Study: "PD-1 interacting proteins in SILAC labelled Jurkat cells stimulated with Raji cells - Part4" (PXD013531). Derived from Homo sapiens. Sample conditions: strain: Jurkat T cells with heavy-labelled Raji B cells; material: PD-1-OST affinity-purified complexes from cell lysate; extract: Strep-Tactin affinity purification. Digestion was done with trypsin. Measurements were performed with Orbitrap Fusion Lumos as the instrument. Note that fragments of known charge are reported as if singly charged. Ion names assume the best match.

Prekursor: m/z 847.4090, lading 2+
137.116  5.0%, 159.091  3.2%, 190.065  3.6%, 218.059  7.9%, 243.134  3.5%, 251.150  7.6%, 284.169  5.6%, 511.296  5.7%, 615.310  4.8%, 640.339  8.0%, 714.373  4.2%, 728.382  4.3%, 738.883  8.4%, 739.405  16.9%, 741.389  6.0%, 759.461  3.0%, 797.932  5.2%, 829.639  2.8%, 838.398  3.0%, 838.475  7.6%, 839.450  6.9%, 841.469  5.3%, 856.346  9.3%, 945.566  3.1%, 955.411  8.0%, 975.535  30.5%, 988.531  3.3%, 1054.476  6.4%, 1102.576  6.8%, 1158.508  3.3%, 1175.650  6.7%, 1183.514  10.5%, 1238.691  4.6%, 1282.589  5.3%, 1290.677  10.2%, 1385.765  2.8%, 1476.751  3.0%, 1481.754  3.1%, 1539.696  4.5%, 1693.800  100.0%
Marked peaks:
284.169  y2 +EK(+8)
511.296  y4 +VQ
640.339  y5 +E
739.405  y6 +V
838.475  y7 +V
975.535  y8 +H
1175.650  y10 +SI
1290.677  y11 +D
1476.751  y12 +W
738.883  y12^2
218.059  b2 +GC(cam)
856.346  b7
955.411  b8 +V
1054.476  b9 +V
1183.514  b10 +E
1282.589  b11 +V
1539.696  b13 +QE
137.116  y1-H2O
190.065  a2
838.398  precursor-H2O^2
1693.800  precursor
251.150  int(IH)
159.091  imm(W)
Candidate: GC(cam)WDSIHVVEVQEK(+8) (high)
PTMs: carbamidomethylation on C2 and a heavy SILAC label on K14
Elemental formula: C67[13C]6H112N18[15N]2O24S
Calculated mass: 1692.8021 Da
Precursor mass error: +0.8 ppm
Matched intensity: 79%
Bonds covered: 11 of 13
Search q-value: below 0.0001
Protein: F-actin-capping protein subunit beta (CAPZB, P47756)
Protein's organism: Homo sapiens
Measured neutral mass: 1692.803 Da
Order not fixed by the main ion series: G1-C2, S5-I6